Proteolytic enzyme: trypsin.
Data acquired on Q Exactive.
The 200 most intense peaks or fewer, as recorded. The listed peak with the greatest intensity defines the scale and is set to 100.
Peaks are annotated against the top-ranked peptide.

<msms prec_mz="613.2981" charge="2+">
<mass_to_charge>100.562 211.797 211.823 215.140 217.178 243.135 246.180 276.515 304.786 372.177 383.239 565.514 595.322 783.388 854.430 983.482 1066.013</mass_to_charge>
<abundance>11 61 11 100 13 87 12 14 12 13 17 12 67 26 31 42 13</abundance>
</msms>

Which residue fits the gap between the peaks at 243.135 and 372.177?
The gap amounts to 129.042; the matching residue is glutamate (E) at residue mass 129.043.

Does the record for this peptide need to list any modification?
No.

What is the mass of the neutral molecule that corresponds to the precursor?
Using (m/z − 1.00728) × 2, the mass is 1224.582 Da.

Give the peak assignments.
ion	m/z
a2	215.140
b2	243.135
y2	246.180
b3	372.177
y3	383.239
y5	595.322
y7	783.388
y8	854.430
y9	983.482

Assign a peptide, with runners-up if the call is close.
#1 IEEAGMPDHVK [0.99]

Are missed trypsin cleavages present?
The peptide contains none.

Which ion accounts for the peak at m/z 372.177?
The peak at m/z 372.177 is assigned to b3, which represents the first 3 residues (IEE), charge 1+.